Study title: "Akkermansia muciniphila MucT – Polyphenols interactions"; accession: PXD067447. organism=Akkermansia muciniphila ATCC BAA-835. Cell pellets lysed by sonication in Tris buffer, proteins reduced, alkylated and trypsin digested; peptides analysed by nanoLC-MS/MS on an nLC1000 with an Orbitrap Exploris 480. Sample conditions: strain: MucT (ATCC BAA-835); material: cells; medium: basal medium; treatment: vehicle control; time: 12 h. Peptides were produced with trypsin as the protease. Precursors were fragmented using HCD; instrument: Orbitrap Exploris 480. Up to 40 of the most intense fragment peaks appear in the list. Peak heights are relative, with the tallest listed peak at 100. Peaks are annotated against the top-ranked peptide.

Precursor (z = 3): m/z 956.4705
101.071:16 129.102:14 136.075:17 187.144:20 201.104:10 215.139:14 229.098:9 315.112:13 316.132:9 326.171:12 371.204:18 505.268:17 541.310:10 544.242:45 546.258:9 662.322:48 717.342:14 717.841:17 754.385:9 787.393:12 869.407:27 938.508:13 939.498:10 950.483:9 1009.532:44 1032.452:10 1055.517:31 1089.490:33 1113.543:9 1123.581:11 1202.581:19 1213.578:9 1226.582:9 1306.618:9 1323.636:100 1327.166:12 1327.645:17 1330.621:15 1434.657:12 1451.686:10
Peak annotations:
* 371.204 = y3 +HSK
* 541.310 = y5 +AV
* 1009.532 = y9
* 505.268 = y9 2+
* 1123.581 = y10 +N
* 1226.582 = y11 +C
* 1323.636 = y12 +P
* 662.322 = y12 2+
* 1451.686 = y13 +Q
* 1055.517 = y19 2+
* 215.139 = b2 +LT
* 129.102 = y1-H2O
* 1306.618 = y12-NH3
* 1434.657 = y13-NH3
* 717.342 = y13-H2O 2+
* 717.841 = y13-NH3 2+
* 187.144 = a2
* 315.112 = int(PCN)
* 316.132 = int(PMS)
* 326.171 = int(LDP)
* 544.242 = int(PMSLD)
* 546.258 = int(PLDYG)
* 101.071 = Imm-Q
* 136.075 = Imm-Y
Potential peptides: {"LTPMSLDPLDYGIQPCNPEELAVHSK": "90%"}
Elemental formula: C126H199N31O41S2
Calculated mass: 2866.3881 Da
Precursor mass error: +0.5 ppm
Matched intensity: 70%
Protein's organism: Akkermansia muciniphila
Precursor neutral mass: 2866.390 Da